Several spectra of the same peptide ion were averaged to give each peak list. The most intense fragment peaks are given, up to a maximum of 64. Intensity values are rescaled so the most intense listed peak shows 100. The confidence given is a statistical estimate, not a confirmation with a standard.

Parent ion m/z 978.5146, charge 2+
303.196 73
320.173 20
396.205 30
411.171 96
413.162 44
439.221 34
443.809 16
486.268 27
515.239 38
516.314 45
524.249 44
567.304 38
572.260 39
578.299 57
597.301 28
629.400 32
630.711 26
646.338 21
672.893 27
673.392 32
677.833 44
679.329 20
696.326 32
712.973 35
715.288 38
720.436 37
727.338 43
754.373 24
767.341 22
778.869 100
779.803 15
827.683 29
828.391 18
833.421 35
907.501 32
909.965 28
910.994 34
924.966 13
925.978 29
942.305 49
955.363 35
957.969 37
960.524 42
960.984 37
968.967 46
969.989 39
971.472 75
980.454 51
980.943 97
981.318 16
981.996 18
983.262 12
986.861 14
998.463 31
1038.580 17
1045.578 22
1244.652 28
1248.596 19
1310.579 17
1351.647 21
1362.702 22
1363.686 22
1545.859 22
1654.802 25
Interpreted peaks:
303.196 → y3 +VGK
516.314 → y5 +NV
629.400 → y6 +L
1045.578 → y10
1545.859 → y15
909.965 → y17^2 +C(+57.02)I
411.171 → b3 +HC(+57.02)I
524.249 → b4 +L
696.326 → b6 +AT
998.463 → b9 +NTS
980.454 → b9-H2O
1310.579 → b12-NH3
969.989 → prec-NH3^2
Best hit: HC(+57.02)ILATNTSTIDLNVVGK
Certainty: very high
Alternatives: -
Modifications: carbamidomethylation on C2; Chemical formula: C83H142N24O28S; Theoretical neutral mass: 1955.0146 Da; Explained intensity: 24%

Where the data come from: The sample was sourced from Zea mays. Fragment ions were generated by CID.